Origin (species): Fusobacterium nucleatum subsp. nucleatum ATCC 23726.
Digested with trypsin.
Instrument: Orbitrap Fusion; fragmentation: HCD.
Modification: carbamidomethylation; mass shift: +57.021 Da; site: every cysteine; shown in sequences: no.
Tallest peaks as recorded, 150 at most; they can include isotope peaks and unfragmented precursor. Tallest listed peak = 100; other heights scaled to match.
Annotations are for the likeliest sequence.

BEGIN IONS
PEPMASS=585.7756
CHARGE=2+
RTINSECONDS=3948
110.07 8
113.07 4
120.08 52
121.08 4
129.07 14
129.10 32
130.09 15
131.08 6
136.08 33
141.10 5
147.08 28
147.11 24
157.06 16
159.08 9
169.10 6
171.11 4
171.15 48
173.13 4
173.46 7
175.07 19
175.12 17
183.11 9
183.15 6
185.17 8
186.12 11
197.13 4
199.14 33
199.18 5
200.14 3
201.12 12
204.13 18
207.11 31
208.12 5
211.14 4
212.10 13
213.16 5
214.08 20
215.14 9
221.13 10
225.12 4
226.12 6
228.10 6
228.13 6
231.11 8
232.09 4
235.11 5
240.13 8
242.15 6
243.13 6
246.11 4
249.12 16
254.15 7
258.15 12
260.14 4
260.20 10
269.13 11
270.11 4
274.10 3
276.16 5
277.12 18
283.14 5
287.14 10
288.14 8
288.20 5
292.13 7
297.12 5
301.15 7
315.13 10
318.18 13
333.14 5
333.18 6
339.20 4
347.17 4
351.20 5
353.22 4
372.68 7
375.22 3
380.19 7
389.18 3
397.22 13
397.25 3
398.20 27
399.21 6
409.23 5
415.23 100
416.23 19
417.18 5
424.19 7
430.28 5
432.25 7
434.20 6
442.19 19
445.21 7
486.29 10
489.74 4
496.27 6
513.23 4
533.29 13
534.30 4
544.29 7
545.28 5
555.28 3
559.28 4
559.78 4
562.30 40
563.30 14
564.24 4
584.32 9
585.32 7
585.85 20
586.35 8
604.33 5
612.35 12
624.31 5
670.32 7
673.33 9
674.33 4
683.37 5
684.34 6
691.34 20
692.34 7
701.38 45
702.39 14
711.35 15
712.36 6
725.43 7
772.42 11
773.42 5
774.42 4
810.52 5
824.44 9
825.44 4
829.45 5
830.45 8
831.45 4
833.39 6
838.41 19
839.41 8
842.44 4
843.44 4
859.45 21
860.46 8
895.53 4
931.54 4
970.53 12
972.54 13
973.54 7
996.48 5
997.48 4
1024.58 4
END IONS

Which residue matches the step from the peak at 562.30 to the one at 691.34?
With a residue mass of 129.04, glutamate (E) matches the gap of 129.04.

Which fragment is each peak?
415.23 → y4
120.08 → imm(F)
562.30 → y5
129.10 → y1-H2O
147.08 → a2
398.20 → y4-NH3
147.11 → y1
691.34 → y6
214.08 → b3-H2O
416.23 → y4 isotope
838.41 → y7
175.07 → b2
204.13 → y2
157.06 → b2-H2O
130.09 → y1-NH3
563.30 → y5 isotope
397.22 → y4-H2O
318.18 → y3
269.13 → internal PNG
186.12 → y2-H2O
315.13 → b4-H2O
673.33 → y6-H2O
839.41 → y7 isotope
301.15 → y3-NH3
424.19 → internal FEF
692.34 → y6 isotope
228.10 → internal SGT-H2O
399.21 → y4-NH3 isotope
333.14 → b4
996.48 → y9
545.28 → y5-NH3
674.33 → y6-H2O isotope
246.11 → internal SGT
232.09 → b3
489.74 → y9-H2O++
997.48 → y9 isotope
121.08 → imm(F) isotope

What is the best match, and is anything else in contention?
SSGTFEFPNGK
Match confidence: very high, 99%
Alternative assignments: -
Likely co-fragmented peptide: VVISAPATGDLK/2 at m/z 585.84, with b2 199.14, y2 260.20, y3 375.22, y4 432.25, y5 533.29, y6 604.33, y7 701.38, y8 772.42, y9 859.45, y10 972.54